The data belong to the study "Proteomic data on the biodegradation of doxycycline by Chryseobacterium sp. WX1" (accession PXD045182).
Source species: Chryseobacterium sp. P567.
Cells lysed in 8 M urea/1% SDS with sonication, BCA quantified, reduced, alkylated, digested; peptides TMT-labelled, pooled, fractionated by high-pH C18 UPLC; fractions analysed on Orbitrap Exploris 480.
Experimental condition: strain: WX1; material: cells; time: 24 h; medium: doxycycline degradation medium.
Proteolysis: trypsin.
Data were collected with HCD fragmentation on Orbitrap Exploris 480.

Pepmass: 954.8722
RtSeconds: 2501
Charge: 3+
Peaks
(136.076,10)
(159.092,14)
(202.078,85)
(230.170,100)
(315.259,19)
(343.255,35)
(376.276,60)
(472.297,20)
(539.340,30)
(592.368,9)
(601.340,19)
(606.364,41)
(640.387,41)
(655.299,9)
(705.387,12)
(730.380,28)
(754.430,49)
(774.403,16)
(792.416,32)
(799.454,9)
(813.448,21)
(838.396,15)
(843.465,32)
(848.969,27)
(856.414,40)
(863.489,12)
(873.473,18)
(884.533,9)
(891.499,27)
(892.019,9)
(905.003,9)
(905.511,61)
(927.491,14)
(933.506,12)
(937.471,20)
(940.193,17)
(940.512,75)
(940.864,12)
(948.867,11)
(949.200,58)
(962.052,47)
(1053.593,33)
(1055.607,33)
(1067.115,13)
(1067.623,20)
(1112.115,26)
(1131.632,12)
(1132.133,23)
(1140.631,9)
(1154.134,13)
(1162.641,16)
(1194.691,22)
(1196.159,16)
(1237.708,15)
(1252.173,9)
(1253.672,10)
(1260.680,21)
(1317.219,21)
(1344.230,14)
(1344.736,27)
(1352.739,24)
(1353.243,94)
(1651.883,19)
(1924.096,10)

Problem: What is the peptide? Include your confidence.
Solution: {"(tmt)-LEEELIVRPTSEAIIWNTYK(tmt)": 0.99}

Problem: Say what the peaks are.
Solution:
376.276 → y1
539.340 → y2
640.387 → y3
754.430 → y4
940.512 → y5
1053.593 → y6
1237.708 → y8
1651.883 → y12
1067.115 → y16^2
1131.632 → y17^2
1196.159 → y18^2
1260.680 → y19^2
343.255 → b1
472.297 → b2
601.340 → b3
730.380 → b4
843.465 → b5
606.364 → b8^2
813.448 → b12^2
848.969 → b13^2
905.511 → b14^2
962.052 → b15^2
1112.115 → b17^2
1162.641 → b18^2
1252.173 → y19-NH3^2
1194.691 → b8-NH3
1154.134 → b18-NH3^2
315.259 → a1
948.867 → p-H2O^3
949.200 → p-NH3^3
136.076 → imm(Y)
159.092 → imm(W)
230.170 → cleaved tag
1067.623 → y16^2 M+1
1132.133 → y17^2 M+1

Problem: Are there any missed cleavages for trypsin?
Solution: No missed cleavages.

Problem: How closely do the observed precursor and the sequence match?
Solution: Computed m/z 954.8721, giving +0.1 ppm error.

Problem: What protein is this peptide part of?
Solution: Proline--tRNA ligase (proS, A0A1Z3VYB5, Chryseobacterium indologenes), residues 114 to 133; number of other genes with the same peptide: 1.

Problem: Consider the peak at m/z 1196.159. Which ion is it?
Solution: mz=1196.159; ion=y18^2; description=the last 18 residues (EELIVRPTSEAIIWNTYK), charge 2+